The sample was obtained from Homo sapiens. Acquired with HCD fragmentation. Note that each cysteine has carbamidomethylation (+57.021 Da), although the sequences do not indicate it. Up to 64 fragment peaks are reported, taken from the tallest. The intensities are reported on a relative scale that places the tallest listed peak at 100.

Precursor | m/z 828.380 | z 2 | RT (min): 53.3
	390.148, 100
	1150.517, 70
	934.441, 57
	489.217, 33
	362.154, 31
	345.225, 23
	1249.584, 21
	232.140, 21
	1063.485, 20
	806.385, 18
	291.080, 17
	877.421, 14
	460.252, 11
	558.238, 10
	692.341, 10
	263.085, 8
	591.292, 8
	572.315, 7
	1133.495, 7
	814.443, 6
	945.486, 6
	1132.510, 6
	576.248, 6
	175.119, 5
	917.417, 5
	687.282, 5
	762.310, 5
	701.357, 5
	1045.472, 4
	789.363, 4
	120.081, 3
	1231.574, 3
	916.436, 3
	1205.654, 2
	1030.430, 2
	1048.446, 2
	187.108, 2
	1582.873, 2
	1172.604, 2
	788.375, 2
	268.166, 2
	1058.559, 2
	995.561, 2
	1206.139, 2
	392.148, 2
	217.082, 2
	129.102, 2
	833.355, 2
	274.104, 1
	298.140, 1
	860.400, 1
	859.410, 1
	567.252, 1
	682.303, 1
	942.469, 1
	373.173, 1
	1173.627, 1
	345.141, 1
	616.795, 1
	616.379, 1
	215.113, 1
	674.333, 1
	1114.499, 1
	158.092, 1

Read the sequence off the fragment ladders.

The precursor m/z of 828.380 at charge 2+ translates to a neutral mass of 1654.745 Da.

y ladder, starting at 19.018 for water plus a proton, read from the C-terminus:
y1 175.119: +156.101 = R
y2 232.140: +57.021 = G
y3 345.225: +113.085 = L/I
y4 460.252: +115.027 = D
y5 591.292: +131.040 = M
y6 692.341: +101.049 = T
y7 806.385: +114.044 = N
y8 877.421: +71.036 = A
y9 934.441: +57.020 = G
y10 1063.485: +129.044 = E
y11 1150.517: +87.032 = S
y12 1249.584: +99.067 = V
Interval from the last y ion to the full peptide (MH+): 406.17 = an open gap

So far the sequence reads <gap 406.17>VSEGANTMDLGR, with masses in place of the unread parts. Leu and Ile weigh the same, so both are written L.

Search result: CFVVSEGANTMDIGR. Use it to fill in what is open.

406.17 = C(cam)FV (calculated 406.167)
Calculated mass 1654.744 Da; observed 1654.745 Da.

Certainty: 99%
Explained peaks:
1150.517: y11
934.441: y9
345.225: y3
1249.584: y12
232.140: y2
1063.485: y10
806.385: y7
877.421: y8
460.252: y4
692.341: y6
591.292: y5
1133.495: y11-NH3
1132.510: y11-H2O
175.119: y1
917.417: y9-NH3
1045.472: y10-H2O
789.363: y7-NH3
120.081: Imm-F
1231.574: y12-H2O
916.436: y9-H2O
1048.446: b10-NH3
187.108: int VS
788.375: y7-H2O
217.082: int SE
274.104: int SEG
860.400: y8-NH3
859.410: y8-H2O
567.252: y11-NH3²⁺
373.173: int VSEG
345.141: int SEGA
215.113: y2-NH3
674.333: y6-H2O
158.092: y1-NH3